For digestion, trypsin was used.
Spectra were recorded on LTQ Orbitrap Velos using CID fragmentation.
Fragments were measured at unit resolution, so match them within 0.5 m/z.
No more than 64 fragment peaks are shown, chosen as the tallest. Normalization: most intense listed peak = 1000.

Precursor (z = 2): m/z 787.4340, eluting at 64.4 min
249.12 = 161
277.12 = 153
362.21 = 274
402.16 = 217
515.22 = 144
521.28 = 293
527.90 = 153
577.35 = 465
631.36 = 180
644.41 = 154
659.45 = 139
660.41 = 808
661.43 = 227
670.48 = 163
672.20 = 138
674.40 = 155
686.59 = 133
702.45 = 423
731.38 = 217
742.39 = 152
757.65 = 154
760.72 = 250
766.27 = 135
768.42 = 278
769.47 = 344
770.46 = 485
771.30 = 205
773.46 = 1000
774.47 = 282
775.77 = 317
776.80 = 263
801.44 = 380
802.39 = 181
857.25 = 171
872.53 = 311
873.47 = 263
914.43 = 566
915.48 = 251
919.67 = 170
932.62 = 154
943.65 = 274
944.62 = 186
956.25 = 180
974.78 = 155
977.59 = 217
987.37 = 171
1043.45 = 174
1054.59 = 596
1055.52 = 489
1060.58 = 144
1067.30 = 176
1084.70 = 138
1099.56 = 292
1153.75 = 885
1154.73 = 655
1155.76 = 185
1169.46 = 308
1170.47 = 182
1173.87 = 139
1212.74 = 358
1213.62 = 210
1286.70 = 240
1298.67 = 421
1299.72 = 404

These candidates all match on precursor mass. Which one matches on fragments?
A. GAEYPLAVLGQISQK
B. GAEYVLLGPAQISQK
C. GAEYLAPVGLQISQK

GAEYPLAVLGQISQK (A).

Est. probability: 99%
Labelled peaks: 362.21 -> y3, 577.35 -> y11(2+), 631.36 -> b6, 660.41 -> y6, 661.43 -> y6 M+1, 674.40 -> a7, 702.45 -> b7, 773.46 -> y7, 774.47 -> y7 M+1, 801.44 -> b8, 802.39 -> b8 M+1, 872.53 -> y8, 914.43 -> b9, 915.48 -> b9 M+1, 943.65 -> y9, 944.62 -> y9 M+1, 1099.56 -> b11, 1153.75 -> y11, 1154.73 -> y11 M+1, 1212.74 -> b12, 1213.62 -> b12 M+1